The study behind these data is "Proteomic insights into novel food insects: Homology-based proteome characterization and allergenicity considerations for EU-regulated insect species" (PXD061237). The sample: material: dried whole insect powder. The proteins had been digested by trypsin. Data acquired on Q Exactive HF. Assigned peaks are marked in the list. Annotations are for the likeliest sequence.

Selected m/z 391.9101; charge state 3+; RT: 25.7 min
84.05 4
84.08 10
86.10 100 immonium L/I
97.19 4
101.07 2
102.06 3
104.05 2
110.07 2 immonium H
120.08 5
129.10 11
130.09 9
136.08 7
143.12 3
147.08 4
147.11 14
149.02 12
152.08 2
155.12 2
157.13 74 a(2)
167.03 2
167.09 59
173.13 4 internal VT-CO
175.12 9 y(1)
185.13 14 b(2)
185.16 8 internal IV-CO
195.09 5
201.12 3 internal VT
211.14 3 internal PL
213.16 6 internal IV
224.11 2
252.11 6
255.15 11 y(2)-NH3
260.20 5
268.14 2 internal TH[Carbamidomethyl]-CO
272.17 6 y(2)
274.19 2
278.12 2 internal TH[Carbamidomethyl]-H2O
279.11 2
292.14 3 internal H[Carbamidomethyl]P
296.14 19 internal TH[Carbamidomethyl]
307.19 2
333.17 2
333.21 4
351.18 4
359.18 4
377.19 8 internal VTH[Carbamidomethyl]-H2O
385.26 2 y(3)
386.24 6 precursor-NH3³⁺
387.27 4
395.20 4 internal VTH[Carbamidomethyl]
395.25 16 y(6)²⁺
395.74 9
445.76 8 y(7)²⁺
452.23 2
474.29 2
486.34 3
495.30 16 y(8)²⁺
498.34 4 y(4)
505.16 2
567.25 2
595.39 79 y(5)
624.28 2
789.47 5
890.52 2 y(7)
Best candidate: AIVTH[Carbamidomethyl]PLLPR, probability 0.90
Elemental formula: C54H92N16O13 | Theoretical neutral mass: 1172.7030 Da | Bonds covered: 8 of 9 | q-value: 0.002 | Protein match: Vitellogenin B (A0A4Y5R7W2) | Order not fixed by the main ion series: A1-I2